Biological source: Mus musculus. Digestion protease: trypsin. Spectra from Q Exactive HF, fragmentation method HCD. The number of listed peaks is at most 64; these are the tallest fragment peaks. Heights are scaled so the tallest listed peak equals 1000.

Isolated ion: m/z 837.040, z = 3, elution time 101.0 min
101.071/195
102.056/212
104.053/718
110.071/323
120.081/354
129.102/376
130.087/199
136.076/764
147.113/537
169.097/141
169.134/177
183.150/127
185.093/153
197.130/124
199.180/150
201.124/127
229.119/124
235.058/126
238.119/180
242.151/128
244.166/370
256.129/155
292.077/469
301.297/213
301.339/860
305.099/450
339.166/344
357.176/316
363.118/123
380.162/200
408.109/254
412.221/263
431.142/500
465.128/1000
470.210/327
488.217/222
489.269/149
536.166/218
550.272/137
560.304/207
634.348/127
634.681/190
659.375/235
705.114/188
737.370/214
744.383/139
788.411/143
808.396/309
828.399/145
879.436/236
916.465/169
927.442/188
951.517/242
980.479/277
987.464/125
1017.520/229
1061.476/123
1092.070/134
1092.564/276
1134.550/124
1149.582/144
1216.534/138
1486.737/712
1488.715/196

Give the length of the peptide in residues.
24 amino acid residues.

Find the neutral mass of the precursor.
2508.098 Da, which is the difference m/z − 1.00728 multiplied by 3.

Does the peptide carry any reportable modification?
Yes, list acetylation on the N-terminus.

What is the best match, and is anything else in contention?
[Acetyl]-MMCGAPSATMPATAETQEVADQVK (very strong, 99%)

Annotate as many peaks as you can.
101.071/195 immonium Q
102.056/212 immonium E
104.053/718 immonium M
110.071/323 n/a
120.081/354 n/a
129.102/376 y1-H2O
130.087/199 y1-NH3
136.076/764 n/a
147.113/537 y1
169.097/141 n/a
169.134/177 n/a
183.150/127 n/a
185.093/153 n/a
197.130/124 n/a
199.180/150 n/a
201.124/127 n/a
229.119/124 n/a
235.058/126 n/a
238.119/180 APS-H2O internal
242.151/128 n/a
244.166/370 n/a
256.129/155 APS internal
292.077/469 MCG internal
301.297/213 n/a
301.339/860 n/a
305.099/450 b2
339.166/344 QEV-H2O internal
357.176/316 QEV internal
363.118/123 MCGA internal
380.162/200 n/a
408.109/254 b3
412.221/263 n/a
431.142/500 n/a
465.128/1000 b4
470.210/327 n/a
488.217/222 PSATM internal
489.269/149 y4
536.166/218 b5
550.272/137 n/a
560.304/207 y5
634.348/127 n/a
634.681/190 n/a
659.375/235 y6
705.114/188 n/a
737.370/214 n/a
744.383/139 n/a
788.411/143 y7
808.396/309 n/a
828.399/145 n/a
879.436/236 n/a
916.465/169 y8
927.442/188 n/a
951.517/242 n/a
980.479/277 n/a
987.464/125 y19^2+
1017.520/229 y9
1061.476/123 n/a
1092.070/134 n/a
1092.564/276 n/a
1134.550/124 n/a
1149.582/144 n/a
1216.534/138 n/a
1486.737/712 y14
1488.715/196 n/a

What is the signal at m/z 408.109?
m/z 408.109, ion b3, the first 3 residues (MMC), charge 1+.

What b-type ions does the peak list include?
b2, b3, b4 and b5.

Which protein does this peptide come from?
Cystatin-B (Cstb, Q62426), residues 1 to 24.

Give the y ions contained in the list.
y1, y4, y5, y6, y7, y8, y9, y14 and y19.